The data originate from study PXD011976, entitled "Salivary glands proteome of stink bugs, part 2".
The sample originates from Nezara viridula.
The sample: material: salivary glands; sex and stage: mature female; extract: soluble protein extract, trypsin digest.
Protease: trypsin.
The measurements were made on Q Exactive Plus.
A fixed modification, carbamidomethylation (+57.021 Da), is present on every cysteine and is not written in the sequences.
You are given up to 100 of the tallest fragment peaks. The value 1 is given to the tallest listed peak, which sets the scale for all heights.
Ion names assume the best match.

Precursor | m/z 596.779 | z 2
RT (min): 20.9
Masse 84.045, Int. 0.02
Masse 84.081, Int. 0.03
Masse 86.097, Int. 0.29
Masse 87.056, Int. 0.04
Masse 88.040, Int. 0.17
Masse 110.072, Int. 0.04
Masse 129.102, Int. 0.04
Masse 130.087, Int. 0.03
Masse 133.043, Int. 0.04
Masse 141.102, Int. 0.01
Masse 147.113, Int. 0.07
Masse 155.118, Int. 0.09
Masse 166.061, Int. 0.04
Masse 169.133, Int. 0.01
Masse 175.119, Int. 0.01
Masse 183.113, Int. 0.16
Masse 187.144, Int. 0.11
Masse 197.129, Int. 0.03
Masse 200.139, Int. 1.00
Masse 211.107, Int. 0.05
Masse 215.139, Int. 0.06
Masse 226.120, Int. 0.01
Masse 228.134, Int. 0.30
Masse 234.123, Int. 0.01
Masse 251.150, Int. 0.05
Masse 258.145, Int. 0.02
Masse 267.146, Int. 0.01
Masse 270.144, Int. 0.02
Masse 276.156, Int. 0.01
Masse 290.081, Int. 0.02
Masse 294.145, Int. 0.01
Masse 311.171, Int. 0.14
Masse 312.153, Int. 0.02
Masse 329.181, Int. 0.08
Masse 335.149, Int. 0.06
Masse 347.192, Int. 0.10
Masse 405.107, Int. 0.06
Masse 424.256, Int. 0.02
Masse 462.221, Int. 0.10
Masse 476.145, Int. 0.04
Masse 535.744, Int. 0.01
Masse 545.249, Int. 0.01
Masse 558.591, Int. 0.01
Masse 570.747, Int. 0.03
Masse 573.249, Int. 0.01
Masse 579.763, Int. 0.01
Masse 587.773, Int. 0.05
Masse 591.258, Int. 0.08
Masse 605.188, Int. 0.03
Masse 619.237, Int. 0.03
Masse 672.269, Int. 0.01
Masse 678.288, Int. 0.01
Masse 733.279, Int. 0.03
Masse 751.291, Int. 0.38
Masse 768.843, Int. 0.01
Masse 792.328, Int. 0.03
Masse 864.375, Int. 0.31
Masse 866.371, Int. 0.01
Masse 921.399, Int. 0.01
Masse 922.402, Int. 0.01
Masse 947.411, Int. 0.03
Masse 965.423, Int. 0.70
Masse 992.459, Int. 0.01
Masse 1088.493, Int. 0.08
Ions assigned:
147.113 y1+ +K
276.156 y2+ +E
347.192 y3+ +A
462.221 y4+ +D
591.258 y5+ +E
751.291 y6+ +C
864.375 y7+ +L
965.423 y8+ +T
228.134 b2+ +NL
329.181 b3+ +T
129.102 y1-H2O+
130.087 y1-NH3+
258.145 y2-H2O+
573.249 y5-H2O+
733.279 y6-H2O+
947.411 y8-H2O+
211.107 b2-NH3+
311.171 b3-H2O+
312.153 b3-NH3+
424.256 b4-H2O+
87.056 a1+
200.139 a2+
587.773 precursor-H2O++
187.144 int LT-CO
197.129 int LT-H2O
215.139 int LT
290.081 int CE
405.107 int CED
476.145 int CEDA
84.045 immonium E-H2O
84.081 immonium K-NH3
86.097 immonium L/I
88.040 immonium D
133.043 immonium C(cam)
Match: NLTLCEDAEK - very strong
PTMs: only the fixed ones
Matched intensity: 83%
Observed mass: 1191.543 Da